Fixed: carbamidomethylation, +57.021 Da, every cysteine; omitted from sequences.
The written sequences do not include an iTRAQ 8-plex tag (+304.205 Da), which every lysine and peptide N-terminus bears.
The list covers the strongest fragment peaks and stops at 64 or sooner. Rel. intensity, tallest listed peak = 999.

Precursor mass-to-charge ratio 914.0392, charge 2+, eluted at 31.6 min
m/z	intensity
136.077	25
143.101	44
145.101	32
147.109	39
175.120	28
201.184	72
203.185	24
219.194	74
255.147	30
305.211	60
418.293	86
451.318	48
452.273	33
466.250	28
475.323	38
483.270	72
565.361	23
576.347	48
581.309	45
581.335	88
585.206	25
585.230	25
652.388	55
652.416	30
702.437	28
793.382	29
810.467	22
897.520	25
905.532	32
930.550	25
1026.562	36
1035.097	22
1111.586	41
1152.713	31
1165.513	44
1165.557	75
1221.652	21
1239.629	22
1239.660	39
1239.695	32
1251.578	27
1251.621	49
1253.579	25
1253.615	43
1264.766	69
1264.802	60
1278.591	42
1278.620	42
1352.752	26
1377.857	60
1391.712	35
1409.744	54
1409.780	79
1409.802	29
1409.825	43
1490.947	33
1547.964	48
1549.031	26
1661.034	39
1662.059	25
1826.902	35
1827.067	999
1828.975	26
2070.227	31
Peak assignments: 175.120 -> y1+, 483.270 -> y4+, 897.520 -> y8+, 1026.562 -> y9+, 1239.660 -> y11+, 1352.752 -> y12+, 1409.780 -> y13+, 418.293 -> b1+, 475.323 -> b2+, 702.437 -> b4+, 930.550 -> b6+, 255.147 -> y2-NH3+, 1221.652 -> y11-H2O+, 905.532 -> prec-NH3++, 1827.067 -> prec+, 305.211 -> cleaved tag
Possible peptides:
1. LGLNVETITVPNPR (almost certain)
PTMs: only the fixed ones
Formula: C74[13C]7H139N22[15N]O24
Intensity explained: 46%
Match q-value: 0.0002
Order not shown by the fragments: T7-V10, P11-P13

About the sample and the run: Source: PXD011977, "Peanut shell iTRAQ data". The analysed material came from Arachis hypogaea. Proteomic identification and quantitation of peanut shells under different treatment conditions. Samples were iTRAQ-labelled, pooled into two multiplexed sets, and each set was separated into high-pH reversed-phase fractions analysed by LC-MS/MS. Recorded for this sample: run type: fraction series; material: shell; extract: high-pH reversed-phase peptide fraction; itraq channels: mixed treatment conditions. The digest was prepared with trypsin. MS/MS acquired on TripleTOF 5600.